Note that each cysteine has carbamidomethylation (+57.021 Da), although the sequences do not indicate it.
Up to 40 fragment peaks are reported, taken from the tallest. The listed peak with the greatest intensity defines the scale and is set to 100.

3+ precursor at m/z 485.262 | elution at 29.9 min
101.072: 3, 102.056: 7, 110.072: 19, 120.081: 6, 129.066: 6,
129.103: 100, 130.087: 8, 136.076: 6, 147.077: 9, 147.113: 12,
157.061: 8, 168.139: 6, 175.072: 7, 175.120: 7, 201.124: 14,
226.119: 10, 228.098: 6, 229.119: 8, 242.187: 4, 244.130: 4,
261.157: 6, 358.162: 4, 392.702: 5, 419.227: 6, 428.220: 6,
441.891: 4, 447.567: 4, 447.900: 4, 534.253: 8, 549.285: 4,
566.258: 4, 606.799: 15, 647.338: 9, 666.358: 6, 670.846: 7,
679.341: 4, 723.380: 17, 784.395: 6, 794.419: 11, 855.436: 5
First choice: LKDLEAHIDSANK - 99%
PTMs: none
Bonds covered: 10 of 12
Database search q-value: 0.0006
Source protein: Myosin-9 (MYH9, P35579)
Observed mass: 1452.764 Da
Cleavage: one end was not made by the enzyme
Order not fixed by the main ion series: L4-E5, S10-A11
Fragment assignments:
mz,ion
147.113,y1 +K
261.157,y2 +N
419.227,y4 +SA
534.253,y5 +D
647.338,y6 +I
784.395,y7 +H
392.702,y7++
855.436,y8 +A
428.220,y8++
549.285,y10++ +LE
606.799,y11++ +D
670.846,y12++ +K
447.567,y12+++
242.187,b2 +LK
129.103,y1-H2O
130.087,y1-NH3
244.130,y2-NH3
358.162,internal DLE
102.056,immonium E
110.072,immonium H
447.900,y12+++ 13C

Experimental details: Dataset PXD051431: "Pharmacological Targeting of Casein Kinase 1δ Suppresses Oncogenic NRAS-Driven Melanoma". The sample was obtained from Homo sapiens. Recorded for this sample: strain: SK-MEL-103; material: cells; treatment: bait: FLAG-S-NRAS Q61R; extract: tandem affinity purification (anti-FLAG then S-protein). The protein sample was treated with trypsin for digestion. Instrument: Q Exactive, HCD.